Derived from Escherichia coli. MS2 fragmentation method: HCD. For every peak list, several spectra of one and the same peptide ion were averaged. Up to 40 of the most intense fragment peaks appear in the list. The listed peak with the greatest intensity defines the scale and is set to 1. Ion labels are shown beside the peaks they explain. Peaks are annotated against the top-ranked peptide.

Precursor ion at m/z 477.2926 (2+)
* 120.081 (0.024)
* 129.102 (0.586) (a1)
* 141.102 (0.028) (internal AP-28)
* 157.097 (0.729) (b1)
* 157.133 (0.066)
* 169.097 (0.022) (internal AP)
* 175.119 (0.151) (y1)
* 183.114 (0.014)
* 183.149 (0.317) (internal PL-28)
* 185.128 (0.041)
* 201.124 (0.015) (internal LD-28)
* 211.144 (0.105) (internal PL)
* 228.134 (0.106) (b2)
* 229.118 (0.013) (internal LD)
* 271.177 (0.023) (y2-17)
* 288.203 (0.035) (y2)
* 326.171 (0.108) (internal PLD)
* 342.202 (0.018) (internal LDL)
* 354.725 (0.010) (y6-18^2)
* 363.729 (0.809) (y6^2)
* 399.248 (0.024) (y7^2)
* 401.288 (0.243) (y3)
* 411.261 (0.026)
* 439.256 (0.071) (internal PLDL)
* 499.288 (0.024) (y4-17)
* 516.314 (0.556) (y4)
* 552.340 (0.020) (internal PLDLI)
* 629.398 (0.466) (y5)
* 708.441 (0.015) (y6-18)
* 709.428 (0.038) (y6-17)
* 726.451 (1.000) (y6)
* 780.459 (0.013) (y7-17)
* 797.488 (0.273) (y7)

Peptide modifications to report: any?
Yes, record carbamylation on the N-terminus.

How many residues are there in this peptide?
8 residues long.

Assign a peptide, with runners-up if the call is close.
[Carbamyl]-LAPLDLIR
Posterior probability: 0.99

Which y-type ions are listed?
y1, y2, y3, y4, y5, y6 and y7.

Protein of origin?
Putative selenoprotein YdfZ (ydfZ, P64463), residues 56 to 63.